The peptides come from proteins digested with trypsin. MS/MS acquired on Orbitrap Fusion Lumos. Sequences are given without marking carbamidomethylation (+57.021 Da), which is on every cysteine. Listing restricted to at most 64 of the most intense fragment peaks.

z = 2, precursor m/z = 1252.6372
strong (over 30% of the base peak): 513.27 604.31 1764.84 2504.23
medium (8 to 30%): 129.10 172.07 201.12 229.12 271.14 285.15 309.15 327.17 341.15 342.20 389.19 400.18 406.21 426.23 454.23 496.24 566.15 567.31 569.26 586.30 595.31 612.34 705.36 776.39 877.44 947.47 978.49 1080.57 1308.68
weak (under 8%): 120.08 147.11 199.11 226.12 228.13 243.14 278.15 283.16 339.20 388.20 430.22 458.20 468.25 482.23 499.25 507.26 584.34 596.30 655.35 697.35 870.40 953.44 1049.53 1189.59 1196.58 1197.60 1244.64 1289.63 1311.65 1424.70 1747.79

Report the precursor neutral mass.
2503.260 Da, which is the difference m/z − 1.00728 multiplied by 2.

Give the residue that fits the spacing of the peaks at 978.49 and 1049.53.
The residue matching the gap of 71.04 is alanine (A), residue mass 71.04.

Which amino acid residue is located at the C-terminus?
K, lysine.

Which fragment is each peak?
immonium F 120.08, y(1)-H2O 129.10, y(1) 147.11, internal-NG 172.07, internal-TP 199.11, a(2) 201.12, internal-PQ 226.12, internal-LN 228.13, b(2) 229.12, internal-NGV 271.14, y(2) 278.15, internal-LNG 285.15, internal-PTQ-H2O 309.15, internal-PTQ 327.17, internal-PQD 341.15, b(3) 342.20, y(3)-H2O 388.20, y(3)-NH3 389.19, y(3) 406.21, internal-PQDI 454.23, internal-PTQM 458.20, b(5)-NH3 496.24, y(4) 507.26, b(5) 513.27, a(6) 584.34, y(5)-H2O 586.30, b(6)-NH3 595.31, y(5) 604.31, b(6) 612.34, y(6) 705.36, y(7) 776.39, y(8) 877.44, y(9) 978.49, y(10) 1049.53, b(10) 1080.57, y(11) 1196.58, b(12) 1308.68, y(13) 1424.70, y(16) 1764.84

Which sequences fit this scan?
DLLNGVKPQDIDFATTATPTQMK
How sure: 99%
Other possibilities: none close